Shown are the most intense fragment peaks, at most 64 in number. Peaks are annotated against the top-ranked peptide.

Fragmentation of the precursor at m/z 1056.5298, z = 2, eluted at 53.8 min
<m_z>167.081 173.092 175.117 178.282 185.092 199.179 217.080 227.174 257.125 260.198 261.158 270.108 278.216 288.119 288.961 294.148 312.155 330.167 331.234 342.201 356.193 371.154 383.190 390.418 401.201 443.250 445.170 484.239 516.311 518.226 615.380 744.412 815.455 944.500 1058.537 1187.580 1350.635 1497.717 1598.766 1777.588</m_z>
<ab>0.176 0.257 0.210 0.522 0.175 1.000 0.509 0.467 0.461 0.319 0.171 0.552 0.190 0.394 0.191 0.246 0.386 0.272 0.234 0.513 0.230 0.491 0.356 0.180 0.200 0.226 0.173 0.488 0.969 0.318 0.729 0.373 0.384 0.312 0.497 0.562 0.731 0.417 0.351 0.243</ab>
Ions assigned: y2 = 260.198 | y3 = 331.234 | y5 = 516.311 | y6 = 615.380 | y7 = 744.412 | y8 = 815.455 | y9 = 944.500 | y10 = 1058.537 | y11 = 1187.580 | y12 = 1350.635 | y13 = 1497.717 | y14 = 1598.766 | b2 = 227.174 | b3 = 342.201 | b4 = 443.250 | a2 = 199.179 | internal TA = 173.092 | internal DT = 217.080 | internal GQA = 257.125 | internal DTA-H2O = 270.108 | internal DTA = 288.119 | internal IDT-H2O = 312.155 | internal IDT = 330.167 | internal VGQA = 356.193 | internal IDTA = 401.201
Top candidate: LIDTATFYENEAEVGQAIK
Match confidence: 99%
Other contenders: nothing close
Modifications: none; Chemical formula: C94H146N22O33; Theoretical neutral mass: 2111.0423 Da; Share of listed intensity explained: 73%; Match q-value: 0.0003

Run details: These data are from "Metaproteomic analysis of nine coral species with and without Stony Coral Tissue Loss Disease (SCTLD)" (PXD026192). Peptides were produced with trypsin as the protease. The experiment used Orbitrap Fusion Lumos as its mass spectrometer.